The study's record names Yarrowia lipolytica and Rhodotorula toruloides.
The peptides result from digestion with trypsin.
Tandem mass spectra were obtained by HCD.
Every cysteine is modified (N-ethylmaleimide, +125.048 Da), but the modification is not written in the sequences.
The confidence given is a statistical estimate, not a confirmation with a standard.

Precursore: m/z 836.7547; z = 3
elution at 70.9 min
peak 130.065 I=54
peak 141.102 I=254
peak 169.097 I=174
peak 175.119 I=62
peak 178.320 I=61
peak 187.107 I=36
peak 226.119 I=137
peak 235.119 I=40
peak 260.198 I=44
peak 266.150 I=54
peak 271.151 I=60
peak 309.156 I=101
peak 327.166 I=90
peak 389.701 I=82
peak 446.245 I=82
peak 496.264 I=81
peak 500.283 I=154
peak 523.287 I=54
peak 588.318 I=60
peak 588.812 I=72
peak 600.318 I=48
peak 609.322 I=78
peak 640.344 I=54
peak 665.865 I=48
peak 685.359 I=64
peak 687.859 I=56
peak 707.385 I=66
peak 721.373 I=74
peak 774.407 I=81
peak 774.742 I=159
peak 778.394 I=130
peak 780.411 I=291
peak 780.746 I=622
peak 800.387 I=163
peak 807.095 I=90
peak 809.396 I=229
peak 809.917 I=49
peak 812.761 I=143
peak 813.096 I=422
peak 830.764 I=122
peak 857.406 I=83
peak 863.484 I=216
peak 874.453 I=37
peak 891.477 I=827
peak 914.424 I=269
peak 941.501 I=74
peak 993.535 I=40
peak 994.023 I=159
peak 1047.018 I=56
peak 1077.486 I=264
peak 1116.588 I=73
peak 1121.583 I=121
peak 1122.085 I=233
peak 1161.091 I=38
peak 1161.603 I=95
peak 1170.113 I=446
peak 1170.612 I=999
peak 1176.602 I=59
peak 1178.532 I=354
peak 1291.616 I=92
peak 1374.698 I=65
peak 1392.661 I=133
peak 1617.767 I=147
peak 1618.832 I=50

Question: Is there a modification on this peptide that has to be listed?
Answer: None to report.

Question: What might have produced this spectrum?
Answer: NRPQPQGIPQTLTYGGDYFDIK [99%]

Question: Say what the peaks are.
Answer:
  260.198 y2
  685.359 y5
  800.387 y6
  857.406 y7
  914.424 y8
  1077.486 y9
  1178.532 y10
  1291.616 y11
  1392.661 y12
  1617.767 y14
  809.396 y14 2+
  271.151 b2
  496.264 b4
  721.373 b6
  778.394 b7
  389.701 b7 2+
  891.477 b8
  446.245 b8 2+
  1116.588 b10
  609.322 b11 2+
  665.865 b12 2+
  874.453 b8-NH3
  600.318 b11-H2O 2+
  707.385 b13-H2O 2+
  863.484 a8
  309.156 internal-PQT-H2O
  327.166 internal-PQT

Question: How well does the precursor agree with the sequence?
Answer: A theoretical m/z of 836.7554 puts the error at -0.9 ppm.

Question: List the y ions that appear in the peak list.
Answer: y2, y5, y6, y7, y8, y9, y10, y11, y12 and y14.